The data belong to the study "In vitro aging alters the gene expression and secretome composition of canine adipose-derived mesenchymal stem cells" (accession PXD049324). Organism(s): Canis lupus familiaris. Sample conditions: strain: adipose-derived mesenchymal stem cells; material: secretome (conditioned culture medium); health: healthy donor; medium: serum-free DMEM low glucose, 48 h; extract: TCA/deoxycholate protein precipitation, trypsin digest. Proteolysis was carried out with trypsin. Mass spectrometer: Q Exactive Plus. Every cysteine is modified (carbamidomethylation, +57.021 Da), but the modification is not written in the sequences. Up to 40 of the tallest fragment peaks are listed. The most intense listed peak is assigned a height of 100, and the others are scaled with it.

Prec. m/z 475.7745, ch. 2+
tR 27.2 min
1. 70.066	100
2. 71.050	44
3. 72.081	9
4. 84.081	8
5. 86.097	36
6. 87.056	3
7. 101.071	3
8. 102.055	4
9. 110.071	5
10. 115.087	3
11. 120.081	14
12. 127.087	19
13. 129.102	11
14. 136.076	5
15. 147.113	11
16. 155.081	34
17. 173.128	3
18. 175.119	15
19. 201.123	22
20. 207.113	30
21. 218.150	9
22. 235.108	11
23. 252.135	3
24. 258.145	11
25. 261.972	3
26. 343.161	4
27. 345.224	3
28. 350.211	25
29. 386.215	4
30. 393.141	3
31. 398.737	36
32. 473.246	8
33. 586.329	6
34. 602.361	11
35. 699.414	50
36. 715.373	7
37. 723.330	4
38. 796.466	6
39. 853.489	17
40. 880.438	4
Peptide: PGPPGSIGIR
Posterior probability: 99%
PTMs: none
Formula: C42H71N13O12
Theoretical neutral mass: 949.5345 Da
Precursor mass error: -0.1 ppm
Intensity explained: 65%
Bonds covered: 6 of 9
Organism: Canis lupus
Marked peaks:
| m/z | ion |
|---|---|
| 70.07 | imm. P |
| 86.10 | imm. L/I |
| 127.09 | a2 |
| 155.08 | b2 |
| 173.13 | int SI-CO |
| 175.12 | y1 |
| 201.12 | int SI |
| 252.14 | b3 |
| 258.15 | int GSI |
| 345.22 | y3 |
| 350.21 | y7^2 |
| 398.74 | y8^2 |
| 602.36 | y6 |
| 699.41 | y7 |
| 796.47 | y8 |
| 853.49 | y9 |